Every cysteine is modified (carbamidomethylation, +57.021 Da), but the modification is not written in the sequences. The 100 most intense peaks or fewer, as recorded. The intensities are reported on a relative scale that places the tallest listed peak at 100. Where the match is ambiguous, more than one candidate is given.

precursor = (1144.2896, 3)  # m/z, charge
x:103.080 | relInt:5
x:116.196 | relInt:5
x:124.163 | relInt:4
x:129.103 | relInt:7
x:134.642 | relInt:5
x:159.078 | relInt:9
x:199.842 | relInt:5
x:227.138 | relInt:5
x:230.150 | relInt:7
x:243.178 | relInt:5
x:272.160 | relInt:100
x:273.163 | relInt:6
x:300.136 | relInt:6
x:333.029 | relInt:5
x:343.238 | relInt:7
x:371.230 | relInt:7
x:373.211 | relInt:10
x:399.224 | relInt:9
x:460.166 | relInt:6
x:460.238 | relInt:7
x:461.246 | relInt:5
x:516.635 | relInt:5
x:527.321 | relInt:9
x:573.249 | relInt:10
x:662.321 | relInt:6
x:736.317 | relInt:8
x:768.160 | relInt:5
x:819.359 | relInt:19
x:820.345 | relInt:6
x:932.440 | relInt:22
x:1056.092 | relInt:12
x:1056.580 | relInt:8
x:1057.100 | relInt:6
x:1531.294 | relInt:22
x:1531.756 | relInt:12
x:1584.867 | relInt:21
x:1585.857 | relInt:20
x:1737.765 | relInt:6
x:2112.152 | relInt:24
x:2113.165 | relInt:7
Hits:
- TGLVPMACLYTIPTVTKPSAQLLSLLAMSPEK (confidence 90%)
Elemental formula: C154H260N36O45S3; Precursor mass error: +4.2 ppm; Bonds covered: 8 of 31; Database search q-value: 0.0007; Protein match: Unconventional myosin-VIIb (MYO7B, Q6PIF6); Species: Homo sapiens; Residues whose order the peaks leave open: T1-G2, P5-I12, P13-K17, P18-L26, A27-M28, P30-K32
Ions assigned:
y(1)-H2O	129.103
b(2)	159.078
int(TK)	230.150
b(3)	272.160
b(3)+i	273.163
int(PMA)	300.136
b(4)	371.230
y(3)	373.211
int(PTVT)	399.224
int(PMAC)	460.166
y(4)	460.238
int(PTVTK)	527.321
int(PMACL)	573.249
y(6)	662.321
int(PMACLY)	736.317
y(20)^2	1056.092
y(15)	1584.867
y(15)+i	1585.857

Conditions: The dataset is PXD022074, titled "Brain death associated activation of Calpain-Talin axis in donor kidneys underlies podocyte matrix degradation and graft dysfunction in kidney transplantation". This sample is of Homo sapiens origin. Proteins were proteolysed with trypsin. Measured on Q Exactive HF.